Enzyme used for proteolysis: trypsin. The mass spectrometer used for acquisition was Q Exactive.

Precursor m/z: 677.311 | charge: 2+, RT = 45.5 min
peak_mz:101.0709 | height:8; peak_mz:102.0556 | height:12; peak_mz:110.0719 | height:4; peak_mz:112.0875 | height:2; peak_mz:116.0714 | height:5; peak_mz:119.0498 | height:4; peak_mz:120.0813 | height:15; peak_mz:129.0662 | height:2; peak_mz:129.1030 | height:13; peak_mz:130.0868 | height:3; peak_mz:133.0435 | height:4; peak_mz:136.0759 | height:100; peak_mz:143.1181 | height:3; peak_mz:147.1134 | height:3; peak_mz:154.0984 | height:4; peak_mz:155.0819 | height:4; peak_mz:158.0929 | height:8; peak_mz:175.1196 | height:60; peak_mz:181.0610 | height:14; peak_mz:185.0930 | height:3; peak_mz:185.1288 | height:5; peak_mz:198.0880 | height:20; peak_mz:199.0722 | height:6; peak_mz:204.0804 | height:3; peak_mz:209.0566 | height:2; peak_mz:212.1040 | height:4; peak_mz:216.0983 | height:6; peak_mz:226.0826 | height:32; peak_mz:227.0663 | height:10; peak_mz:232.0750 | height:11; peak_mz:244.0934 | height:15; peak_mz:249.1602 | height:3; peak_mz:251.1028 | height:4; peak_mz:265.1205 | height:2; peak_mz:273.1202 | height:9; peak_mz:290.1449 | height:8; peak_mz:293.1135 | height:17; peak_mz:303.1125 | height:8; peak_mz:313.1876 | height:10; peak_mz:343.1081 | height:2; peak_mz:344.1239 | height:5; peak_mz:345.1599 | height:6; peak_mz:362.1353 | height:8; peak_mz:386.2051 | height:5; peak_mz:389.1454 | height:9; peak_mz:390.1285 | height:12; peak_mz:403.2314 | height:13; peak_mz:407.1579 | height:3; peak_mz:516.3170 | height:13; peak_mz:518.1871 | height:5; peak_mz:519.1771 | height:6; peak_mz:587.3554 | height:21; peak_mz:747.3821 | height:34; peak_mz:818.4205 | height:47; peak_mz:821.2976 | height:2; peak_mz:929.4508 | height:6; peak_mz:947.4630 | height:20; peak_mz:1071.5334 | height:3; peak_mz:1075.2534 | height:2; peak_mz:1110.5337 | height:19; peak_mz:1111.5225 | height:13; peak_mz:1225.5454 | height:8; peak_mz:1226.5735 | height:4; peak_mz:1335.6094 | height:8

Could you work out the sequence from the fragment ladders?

Charge 2+ and m/z 677.311 put the neutral mass of the precursor at 1352.607 Da.

y ions: C-terminus first, starting mass water plus a proton (19.018):
y1 175.1196: +156.1018 = R
y2 290.1449: +115.0253 = D
y3 403.2314: +113.0865 = L/I
y4 516.3170: +113.0856 = L/I
y5 587.3554: +71.0384 = A
y6 747.3821: +160.0267 = C(+57.02)
y7 818.4205: +71.0384 = A
y8 947.4630: +129.0425 = E
y9 1110.5337: +163.0707 = Y
y10 1225.5454: +115.0117 = D
Taking the last y ion from MH+ leaves 128.07 = Q

b ladder as read from the N-terminus, with a proton (1.007) as the base:
b2 244.0934: +243.0861 = a gap that may be D + Q, or E + N, or G + W (this step gives no order)
b3 407.1579: +163.0645 = Y

Assigned peptide QDYEAC[Carbamidomethyl]AILDR, theoretical mass 1352.603 Da. The steps do not tell L from I, so the letters chosen there are not shown by the ladders.

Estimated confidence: high, 99%
Peaks accounted for:
175.1196,y1
290.1449,y2
403.2314,y3
516.3170,y4
587.3554,y5
747.3821,y6
818.4205,y7
947.4630,y8
1110.5337,y9
1225.5454,y10
244.0934,b2
407.1579,b3
158.0929,y1-NH3
273.1202,y2-NH3
386.2051,y3-NH3
929.4508,y8-H2O
226.0826,b2-H2O
227.0663,b2-NH3
389.1454,b3-H2O
390.1285,b3-NH3
518.1871,b4-H2O
519.1771,b4-NH3
101.0709,a1
216.0983,a2
185.1288,int(AI)
204.0804,int(AC[Carbamidomethyl]-CO)
232.0750,int(AC[Carbamidomethyl])
265.1205,int(YE-CO)
293.1135,int(YE)
303.1125,int(AC[Carbamidomethyl]A)
345.1599,int(C[Carbamidomethyl]AI)
102.0556,E immonium
112.0875,R-NH3 immonium
133.0435,C(cam) immonium
136.0759,Y immonium